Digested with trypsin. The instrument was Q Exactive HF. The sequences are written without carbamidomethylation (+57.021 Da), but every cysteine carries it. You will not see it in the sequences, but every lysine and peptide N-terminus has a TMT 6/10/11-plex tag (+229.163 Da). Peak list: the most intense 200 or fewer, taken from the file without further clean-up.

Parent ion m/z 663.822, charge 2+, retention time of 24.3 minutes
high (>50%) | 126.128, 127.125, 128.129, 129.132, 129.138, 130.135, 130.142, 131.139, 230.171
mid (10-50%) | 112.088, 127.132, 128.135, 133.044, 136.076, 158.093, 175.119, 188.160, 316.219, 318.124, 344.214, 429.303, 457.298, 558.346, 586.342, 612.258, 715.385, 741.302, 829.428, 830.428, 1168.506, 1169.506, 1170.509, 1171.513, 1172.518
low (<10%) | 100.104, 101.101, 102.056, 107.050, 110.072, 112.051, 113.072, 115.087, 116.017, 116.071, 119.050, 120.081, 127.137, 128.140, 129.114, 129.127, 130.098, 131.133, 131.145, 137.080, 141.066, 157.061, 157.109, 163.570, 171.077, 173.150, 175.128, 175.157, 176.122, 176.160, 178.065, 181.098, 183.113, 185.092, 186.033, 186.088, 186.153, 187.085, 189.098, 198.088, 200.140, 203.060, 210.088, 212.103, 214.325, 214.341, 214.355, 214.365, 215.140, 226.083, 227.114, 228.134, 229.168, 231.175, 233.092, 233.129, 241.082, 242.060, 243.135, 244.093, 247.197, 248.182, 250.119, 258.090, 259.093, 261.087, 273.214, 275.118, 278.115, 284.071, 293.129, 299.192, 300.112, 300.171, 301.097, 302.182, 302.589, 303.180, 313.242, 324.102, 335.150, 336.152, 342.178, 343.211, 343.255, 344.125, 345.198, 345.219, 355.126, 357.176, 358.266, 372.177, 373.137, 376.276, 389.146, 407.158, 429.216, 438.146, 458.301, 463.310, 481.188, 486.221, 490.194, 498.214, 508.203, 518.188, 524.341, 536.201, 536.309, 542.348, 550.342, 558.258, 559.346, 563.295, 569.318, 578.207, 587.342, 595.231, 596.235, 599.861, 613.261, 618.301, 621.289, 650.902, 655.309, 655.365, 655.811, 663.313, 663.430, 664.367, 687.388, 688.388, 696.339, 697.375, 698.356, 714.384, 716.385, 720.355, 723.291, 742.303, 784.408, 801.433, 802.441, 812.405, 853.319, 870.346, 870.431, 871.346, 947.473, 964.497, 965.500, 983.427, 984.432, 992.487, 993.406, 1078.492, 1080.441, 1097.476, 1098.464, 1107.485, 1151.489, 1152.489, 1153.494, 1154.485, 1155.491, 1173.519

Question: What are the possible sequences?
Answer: NLEENYCR (99%)

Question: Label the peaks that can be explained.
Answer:
130.14  reporter
129.14  reporter
130.14  reporter
131.14  reporter
230.17  intact tag
129.13  reporter
128.13  reporter
126.13  reporter
127.13  reporter
136.08  imm(Y)
175.12  y1
127.13  reporter
829.43  b5
586.34  b3
128.14  reporter
344.21  b1
715.39  b4
318.12  y2-NH3
457.30  b2
612.26  y4
741.30  y5
133.04  imm(C(cam))
158.09  y1-NH3
429.30  a2
112.09  imm(R-NH3)
316.22  a1
830.43  b5 isotope
558.35  a3
687.39  a4
595.23  y4-NH3
102.06  imm(E)
870.35  y6
983.43  y7
801.43  a5
481.19  y3-NH3
716.39  b4 isotope
964.50  a6
335.15  y2
992.49  b6
241.08  EE-H2O internal
498.21  y3
278.12  NY internal
655.31  parent-NH3^2+
812.41  b5-NH3
243.14  LE internal
742.30  y5 isotope
324.10  YC internal
244.09  EN internal
587.34  b3 isotope
226.08  EN-H2O internal
613.26  y4 isotope
250.12  NY-CO internal
259.09  EE internal
373.14  EEN internal
355.13  EEN-H2O internal
372.18  LEE internal
723.29  y5-H2O
131.15  reporter
129.13  reporter
131.13  reporter
596.24  y4-NH3 isotope
389.15  ENY-H2O internal
871.35  y6 isotope
215.14  LE-CO internal
984.43  y7 isotope
458.30  b2 isotope
128.14  reporter
127.14  reporter
536.20  EENY internal
157.11  y1-H2O
407.16  ENY internal
697.38  b4-H2O
965.50  a6 isotope
559.35  a3 isotope
345.22  b1 isotope
231.18  intact tag isotope
802.44  a5 isotope
655.81  parent-NH3^2+ isotope
176.12  y1 isotope
698.36  b4-NH3
438.15  NYC internal
137.08  imm(Y) isotope
569.32  b3-NH3
486.22  LEEN internal
688.39  a4 isotope
853.32  y6-NH3
336.15  y2 isotope
129.11  imm(R)

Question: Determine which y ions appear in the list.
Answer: y1, y2, y3, y4, y5, y6 and y7.

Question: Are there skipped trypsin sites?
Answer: None.

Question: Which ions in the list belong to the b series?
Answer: b1, b2, b3, b4, b5 and b6.

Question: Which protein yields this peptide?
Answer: Plasminogen (Plg, P20918), residues 318 to 325.